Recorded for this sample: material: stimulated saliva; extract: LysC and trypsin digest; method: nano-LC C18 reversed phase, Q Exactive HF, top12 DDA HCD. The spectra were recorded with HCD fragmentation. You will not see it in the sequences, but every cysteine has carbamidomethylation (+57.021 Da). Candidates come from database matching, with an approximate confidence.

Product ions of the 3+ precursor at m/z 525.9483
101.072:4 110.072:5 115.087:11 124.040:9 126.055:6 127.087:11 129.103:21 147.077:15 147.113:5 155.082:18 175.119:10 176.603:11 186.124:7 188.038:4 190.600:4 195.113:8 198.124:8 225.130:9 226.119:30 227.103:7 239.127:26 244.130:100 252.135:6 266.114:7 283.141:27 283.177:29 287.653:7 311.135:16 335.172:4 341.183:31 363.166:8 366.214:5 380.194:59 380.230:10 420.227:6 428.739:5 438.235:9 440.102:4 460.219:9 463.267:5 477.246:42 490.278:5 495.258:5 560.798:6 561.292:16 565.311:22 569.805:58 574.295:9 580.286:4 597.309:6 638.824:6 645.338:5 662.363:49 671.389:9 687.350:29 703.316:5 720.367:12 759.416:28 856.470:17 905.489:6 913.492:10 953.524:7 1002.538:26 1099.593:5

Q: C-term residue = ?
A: Q, glutamine.

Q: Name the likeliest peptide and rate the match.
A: PQGPPPPGKPQGPPPQ (very strong)

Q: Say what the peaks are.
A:
m/z 244.130: y2+
m/z 380.194: b4+
m/z 569.805: b12++
m/z 477.246: b5+
m/z 341.183: y3+
m/z 226.119: b2+
m/z 283.177: internal PGK
m/z 283.141: b3+
m/z 1002.538: y10+
m/z 565.311: internal PGKPQG
m/z 155.082: internal GP
m/z 856.470: b9+
m/z 561.292: b12-NH3++
m/z 147.077: y1+
m/z 720.367: y7+
m/z 127.087: internal GP-CO
m/z 380.230: internal PPGK
m/z 438.235: y4+
m/z 574.295: b6+
m/z 460.219: b5-NH3+
m/z 363.166: b4-NH3+
m/z 195.113: internal PP
m/z 198.124: a2+
m/z 186.124: internal GK
m/z 266.114: b3-NH3+
m/z 227.103: y2-NH3+
m/z 953.524: b10+
m/z 560.798: b12-H2O++
m/z 252.135: internal GPP
m/z 420.227: b9-NH3++
m/z 905.489: y9+
m/z 1099.593: y11+
m/z 428.739: b9++
m/z 495.258: y5+
m/z 101.072: imm Q

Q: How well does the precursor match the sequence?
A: The calculated m/z equals 525.9475; accordingly, the error equals +1.6 ppm.

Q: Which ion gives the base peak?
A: At m/z 244.130 the ion is y2+, which denotes the last 2 residues (PQ), charge 1+.